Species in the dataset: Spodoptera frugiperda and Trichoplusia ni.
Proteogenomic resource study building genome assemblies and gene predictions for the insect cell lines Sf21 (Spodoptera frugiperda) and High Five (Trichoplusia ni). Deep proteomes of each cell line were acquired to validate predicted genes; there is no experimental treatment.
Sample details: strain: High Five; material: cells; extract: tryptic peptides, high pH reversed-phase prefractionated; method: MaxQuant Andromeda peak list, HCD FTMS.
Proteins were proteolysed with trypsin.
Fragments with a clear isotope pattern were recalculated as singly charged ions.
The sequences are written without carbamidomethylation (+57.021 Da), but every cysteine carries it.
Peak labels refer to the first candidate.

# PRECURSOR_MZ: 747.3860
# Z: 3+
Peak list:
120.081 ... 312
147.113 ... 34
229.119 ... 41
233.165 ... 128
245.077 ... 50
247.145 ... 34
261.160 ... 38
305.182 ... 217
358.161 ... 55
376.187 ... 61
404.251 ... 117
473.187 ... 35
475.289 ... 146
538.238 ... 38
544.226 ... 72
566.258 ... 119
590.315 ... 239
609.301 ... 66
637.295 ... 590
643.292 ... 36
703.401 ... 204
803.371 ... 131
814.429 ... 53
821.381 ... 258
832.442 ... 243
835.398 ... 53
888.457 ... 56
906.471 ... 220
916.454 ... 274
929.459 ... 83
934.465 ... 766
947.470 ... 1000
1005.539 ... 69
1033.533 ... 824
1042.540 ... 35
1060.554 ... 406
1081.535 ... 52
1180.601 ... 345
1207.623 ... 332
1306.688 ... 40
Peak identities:
mz,ion
147.113,y1 +K
305.182,y3 +GT
404.251,y4 +V
475.289,y5 +A
590.315,y6 +D
703.401,y7 +I
832.442,y8 +E
947.470,y9 +D
1060.554,y10 +I
1207.623,y11 +F
1306.688,y12 +V
566.258,b5
637.295,b6 +A
821.381,b8 +PS
934.465,b9 +I
1033.533,b10 +V
1180.601,b11 +F
814.429,y8-H2O
929.459,y9-H2O
1042.540,y10-H2O
803.371,b8-H2O
916.454,b9-H2O
609.301,a6
906.471,a9
1005.539,a10
229.119,internal-ID
233.165,internal-FI-CO
245.077,internal-DE
247.145,internal-VF
261.160,internal-FI
358.161,internal-IDE
376.187,internal-FID
473.187,internal-DEID
120.081,Imm-F
Potential peptides:
1. VAEEHAPSIVFIDEIDAVGTK 98%
PTMs: none | Formula: C100H158N24O34 | Mass error: -0.5 ppm | Cleavages seen: 14 of 20 | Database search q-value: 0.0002 | Precursor neutral mass: 2239.136 Da | Residues whose order the peaks leave open: V1-H5, P7-S8, G19-T20